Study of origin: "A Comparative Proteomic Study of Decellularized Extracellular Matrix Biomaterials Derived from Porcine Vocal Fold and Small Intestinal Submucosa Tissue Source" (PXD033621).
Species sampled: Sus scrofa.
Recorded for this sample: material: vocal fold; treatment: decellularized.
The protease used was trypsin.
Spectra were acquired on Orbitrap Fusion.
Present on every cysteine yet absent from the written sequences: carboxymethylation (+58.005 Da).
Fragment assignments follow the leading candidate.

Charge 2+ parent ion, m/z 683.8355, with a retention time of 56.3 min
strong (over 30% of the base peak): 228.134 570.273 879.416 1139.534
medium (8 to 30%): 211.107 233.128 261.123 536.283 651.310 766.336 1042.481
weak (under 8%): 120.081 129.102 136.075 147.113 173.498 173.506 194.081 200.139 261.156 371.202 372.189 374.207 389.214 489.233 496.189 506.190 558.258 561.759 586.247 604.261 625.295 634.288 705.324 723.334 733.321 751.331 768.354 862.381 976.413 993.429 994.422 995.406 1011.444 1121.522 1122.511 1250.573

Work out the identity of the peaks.
imm F 120.08; y1-H2O 129.10; imm Y 136.08; y1 147.11; a2 200.14; b2-NH3 211.11; b2 228.13; internal PY-CO 233.13; internal PY 261.12; y2 261.16; y3-H2O 371.20; y3-NH3 372.19; internal PYL 374.21; y3 389.21; internal PYLD 489.23; internal DDFQ 506.19; y4 536.28; y9-NH3^2 561.76; y9^2 570.27; internal PYLDD 604.26; y10-H2O^2 625.30; y5-NH3 634.29; y5 651.31; internal PYLDDF 751.33; y6 766.34; y7 879.42; y8 1042.48; y9-H2O 1121.52; y9-NH3 1122.51; y9 1139.53; y10-NH3 1250.57

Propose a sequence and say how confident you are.
VQPYLDDFQNK
Match probability: 0.99
Could also be: none

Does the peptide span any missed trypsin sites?
Missed cleavages: none.

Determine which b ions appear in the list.
b2.

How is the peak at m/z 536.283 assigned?
At m/z 536.283 the ion is y4, which denotes the last 4 residues (FQNK), charge 1+.